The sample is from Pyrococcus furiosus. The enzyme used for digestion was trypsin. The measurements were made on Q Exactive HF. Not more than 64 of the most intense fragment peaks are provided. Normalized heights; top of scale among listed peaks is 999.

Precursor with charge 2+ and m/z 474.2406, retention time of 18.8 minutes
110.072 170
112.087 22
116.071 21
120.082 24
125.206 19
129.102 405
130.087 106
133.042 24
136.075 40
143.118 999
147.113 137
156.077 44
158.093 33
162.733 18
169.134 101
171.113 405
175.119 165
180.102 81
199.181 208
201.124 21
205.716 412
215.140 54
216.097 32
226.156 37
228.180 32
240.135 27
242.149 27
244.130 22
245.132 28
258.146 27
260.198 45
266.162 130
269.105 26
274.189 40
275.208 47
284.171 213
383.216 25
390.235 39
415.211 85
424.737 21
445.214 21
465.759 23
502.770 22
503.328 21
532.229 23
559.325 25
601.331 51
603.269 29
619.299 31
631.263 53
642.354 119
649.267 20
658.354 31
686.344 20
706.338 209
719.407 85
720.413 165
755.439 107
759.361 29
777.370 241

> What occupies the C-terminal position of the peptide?
K, lysine.

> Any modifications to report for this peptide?
No reportable modification.

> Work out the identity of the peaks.
Imm-H 110.072; Imm-F 120.082; y1-H2O 129.102; y1-NH3 130.087; a2 143.118; y1 147.113; b2 171.113; internal ASG 216.097; internal VAS-H2O 240.135; b3 242.149; internal VAS 258.146; y2-H2O 266.162; internal MH 269.105; y2 284.171; y3 415.211; y5 619.299; y6 706.338; y7-H2O 759.361; y7 777.370

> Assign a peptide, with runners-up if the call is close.
* AVASGFMHK (high, 99%)